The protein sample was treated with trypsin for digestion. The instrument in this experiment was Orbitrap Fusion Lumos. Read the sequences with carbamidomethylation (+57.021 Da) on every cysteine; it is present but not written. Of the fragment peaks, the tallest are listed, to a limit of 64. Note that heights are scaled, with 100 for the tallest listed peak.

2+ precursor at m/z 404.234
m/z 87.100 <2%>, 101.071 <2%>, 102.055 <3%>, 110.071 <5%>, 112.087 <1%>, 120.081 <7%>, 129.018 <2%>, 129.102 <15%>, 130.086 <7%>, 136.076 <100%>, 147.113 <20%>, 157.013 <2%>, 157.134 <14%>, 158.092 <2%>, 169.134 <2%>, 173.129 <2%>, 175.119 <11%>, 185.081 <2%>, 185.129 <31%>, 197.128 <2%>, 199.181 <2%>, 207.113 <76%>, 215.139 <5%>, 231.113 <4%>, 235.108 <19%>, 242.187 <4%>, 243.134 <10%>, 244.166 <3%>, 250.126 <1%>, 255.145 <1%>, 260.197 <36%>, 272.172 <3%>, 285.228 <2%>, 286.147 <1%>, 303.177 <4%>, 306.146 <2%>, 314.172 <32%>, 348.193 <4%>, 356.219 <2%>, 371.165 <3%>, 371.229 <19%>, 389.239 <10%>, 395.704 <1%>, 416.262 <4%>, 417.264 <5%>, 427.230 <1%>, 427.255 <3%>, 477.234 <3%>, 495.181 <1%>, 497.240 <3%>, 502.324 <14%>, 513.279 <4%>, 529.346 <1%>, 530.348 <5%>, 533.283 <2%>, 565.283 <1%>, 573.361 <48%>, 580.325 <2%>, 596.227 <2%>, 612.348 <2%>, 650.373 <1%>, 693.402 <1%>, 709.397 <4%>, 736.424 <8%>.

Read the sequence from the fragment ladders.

The 2+ precursor ion, m/z 404.234, has neutral mass 806.453 Da.

Reading the y ions from the C-terminus, with water plus a proton (19.018) as the start:
y1 147.113: +128.095 = K
y2 260.197: +113.084 = L/I
y3 389.239: +129.042 = E
y4 502.324: +113.085 = L/I
y5 573.361: +71.037 = A
y6 736.424: +163.063 = Y
Beyond the last y ion, up to the whole peptide (MH+): 71.04 = A

From a start of one proton (1.007), the b ions read from the N-terminal end:
b2 235.108: +234.101 = possibly A + Y, or F + S, or H + P (order not shown)
b3 306.146: +71.038 = A

Matched peptide: AYALELK. Calculated mass: 806.454 Da. These steps cannot tell L from I.

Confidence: 99%
Fragment assignments: immonium Y = 136.076 | a(2) = 207.113 | y(5) = 573.361 | y(2) = 260.197 | internal ALE = 314.172 | internal AL = 185.129 | y(1) = 147.113 | b(2) = 235.108 | y(3)-H2O = 371.229 | y(1)-H2O = 129.102 | internal AL-CO = 157.134 | y(4) = 502.324 | internal LE = 243.134 | y(3) = 389.239 | y(6) = 736.424 | y(1)-NH3 = 130.086 | internal LE-CO = 215.139 | y(2)-H2O = 242.187 | internal YAL = 348.193 | internal YALE = 477.234 | immonium E = 102.055 | internal ALEL = 427.255 | internal LEL = 356.219 | b(3) = 306.146